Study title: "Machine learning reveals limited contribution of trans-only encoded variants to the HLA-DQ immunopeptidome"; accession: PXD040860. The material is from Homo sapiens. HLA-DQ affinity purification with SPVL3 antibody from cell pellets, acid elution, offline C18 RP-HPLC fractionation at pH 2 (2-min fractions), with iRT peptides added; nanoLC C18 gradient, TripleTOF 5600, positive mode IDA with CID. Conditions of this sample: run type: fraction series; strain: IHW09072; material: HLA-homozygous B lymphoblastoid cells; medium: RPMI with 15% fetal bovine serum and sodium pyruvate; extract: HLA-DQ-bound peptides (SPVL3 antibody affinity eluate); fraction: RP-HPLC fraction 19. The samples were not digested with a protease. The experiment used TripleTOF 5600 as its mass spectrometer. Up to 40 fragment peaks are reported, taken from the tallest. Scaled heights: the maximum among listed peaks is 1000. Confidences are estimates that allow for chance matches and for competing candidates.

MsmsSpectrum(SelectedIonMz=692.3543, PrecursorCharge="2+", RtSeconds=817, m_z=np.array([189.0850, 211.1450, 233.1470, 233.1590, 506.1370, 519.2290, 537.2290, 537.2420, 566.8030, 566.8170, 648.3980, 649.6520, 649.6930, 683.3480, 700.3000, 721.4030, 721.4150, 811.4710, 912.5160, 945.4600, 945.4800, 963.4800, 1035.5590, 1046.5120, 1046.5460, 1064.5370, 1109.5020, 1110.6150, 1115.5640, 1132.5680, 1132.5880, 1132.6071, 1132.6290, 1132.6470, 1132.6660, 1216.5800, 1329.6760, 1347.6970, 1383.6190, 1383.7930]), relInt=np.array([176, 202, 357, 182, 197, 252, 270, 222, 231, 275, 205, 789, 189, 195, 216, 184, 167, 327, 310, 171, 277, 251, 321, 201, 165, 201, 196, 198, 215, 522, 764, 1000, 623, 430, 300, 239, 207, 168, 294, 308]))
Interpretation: ESGPTTYKVTSTL, near certain
Elemental formula: C60H98N14O23; Bonds covered: 7 of 12; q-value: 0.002; Precursor neutral mass: 1382.694 Da; Residues the ladder does not order: E1-G3, P4-T5, K8-V9, T12-L13
Explained peaks: 233.1470 y(2), 811.4710 y(7), 912.5160 y(8), 963.4800 b(9), 648.3980 y(6), 1046.5120 b(10)-H2O, 1064.5370 b(10), 1110.6150 y(10), 683.3480 precursor-H2O 2+, 189.0850 a(2), 945.4600 b(9)-H2O